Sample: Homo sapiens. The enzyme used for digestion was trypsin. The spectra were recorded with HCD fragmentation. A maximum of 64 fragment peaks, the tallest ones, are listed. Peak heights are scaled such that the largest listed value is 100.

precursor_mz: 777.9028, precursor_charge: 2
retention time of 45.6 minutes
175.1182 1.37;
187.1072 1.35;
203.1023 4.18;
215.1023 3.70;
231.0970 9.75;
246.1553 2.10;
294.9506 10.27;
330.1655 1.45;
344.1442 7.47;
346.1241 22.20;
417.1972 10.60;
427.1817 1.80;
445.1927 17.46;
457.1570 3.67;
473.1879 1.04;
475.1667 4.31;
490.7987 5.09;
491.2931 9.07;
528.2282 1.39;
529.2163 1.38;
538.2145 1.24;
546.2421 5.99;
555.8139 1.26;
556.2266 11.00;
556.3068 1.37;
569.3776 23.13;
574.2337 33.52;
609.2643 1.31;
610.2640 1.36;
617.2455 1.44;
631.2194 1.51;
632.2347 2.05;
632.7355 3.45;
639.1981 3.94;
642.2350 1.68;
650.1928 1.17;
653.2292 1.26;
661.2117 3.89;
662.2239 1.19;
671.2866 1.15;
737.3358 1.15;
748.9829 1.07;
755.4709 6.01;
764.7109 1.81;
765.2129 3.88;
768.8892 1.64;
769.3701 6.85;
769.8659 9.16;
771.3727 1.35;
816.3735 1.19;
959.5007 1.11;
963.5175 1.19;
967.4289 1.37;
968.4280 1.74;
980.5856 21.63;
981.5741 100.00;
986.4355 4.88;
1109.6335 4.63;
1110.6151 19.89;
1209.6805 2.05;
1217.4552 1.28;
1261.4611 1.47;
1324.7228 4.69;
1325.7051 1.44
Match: TEDVEPQ(deam)SVPLLAR (0.99)
PTMs: deamidation on Q7 | Precursor error: -1.7 ppm | Neutral mass: 1553.791 Da | Residues the ladder does not order: T1-E2, S8-V9, P10-L12
Interpreted peaks:
* 175.1182 = y1
* 246.1553 = y2
* 569.3776 = y5
* 755.4709 = y7
* 981.5741 = y9
* 491.2931 = y9 2+
* 1110.6151 = y10
* 555.8139 = y10 2+
* 1209.6805 = y11
* 1324.7228 = y12
* 231.0970 = b2
* 346.1241 = b3
* 445.1927 = b4
* 574.2337 = b5
* 671.2866 = b6
* 986.4355 = b9
* 427.1817 = b4-H2O
* 556.2266 = b5-H2O
* 968.4280 = b9-H2O
* 203.1023 = a2
* 417.1972 = a4
* 546.2421 = a5
* 768.8892 = parent-H2O 2+
* 187.1072 = int(SV)
* 215.1023 = int(DV)
* 344.1442 = int(EDV)
* 473.1879 = int(EDVE)